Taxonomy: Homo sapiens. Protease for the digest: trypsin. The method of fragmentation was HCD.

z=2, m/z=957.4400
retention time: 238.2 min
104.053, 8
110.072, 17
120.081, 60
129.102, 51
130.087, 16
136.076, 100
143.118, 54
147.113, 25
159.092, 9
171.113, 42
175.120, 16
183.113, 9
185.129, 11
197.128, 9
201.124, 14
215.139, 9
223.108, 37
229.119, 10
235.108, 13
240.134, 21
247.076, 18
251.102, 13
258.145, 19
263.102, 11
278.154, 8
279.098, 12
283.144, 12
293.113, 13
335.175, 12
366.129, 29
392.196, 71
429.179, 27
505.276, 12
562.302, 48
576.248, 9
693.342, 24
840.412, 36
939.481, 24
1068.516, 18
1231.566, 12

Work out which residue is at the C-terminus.
Lysine, i.e. K.

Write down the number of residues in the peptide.
Residues: 17.

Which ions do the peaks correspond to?
147.113 = y1 +K | 278.154 = y2 +M | 335.175 = y3 +G | 392.196 = y4 +G | 505.276 = y5 +I | 562.302 = y6 +G | 693.342 = y7 +M | 840.412 = y8 +F | 939.481 = y9 +V | 1068.516 = y10 +E | 171.113 = b2 +GL | 258.145 = b3 +S | 129.102 = y1-H2O | 130.087 = y1-NH3 | 240.134 = b3-H2O | 143.118 = a2 | 183.113 = LS-H2O internal | 201.124 = LS internal | 223.108 = SY-CO internal | 229.119 = EV internal | 235.108 = DF-CO internal | 251.102 = SY internal | 263.102 = DF internal | 279.098 = YD internal | 293.113 = YE internal | 366.129 = SYD internal | 104.053 = imm M | 120.081 = imm F | 136.076 = imm Y

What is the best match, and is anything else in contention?
  GLSYDFYEVFMGIGGMK [firm, 99%]

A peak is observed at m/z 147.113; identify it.
The peak at m/z 147.113 comes from y1, that is, the last residue (K), charge 1+.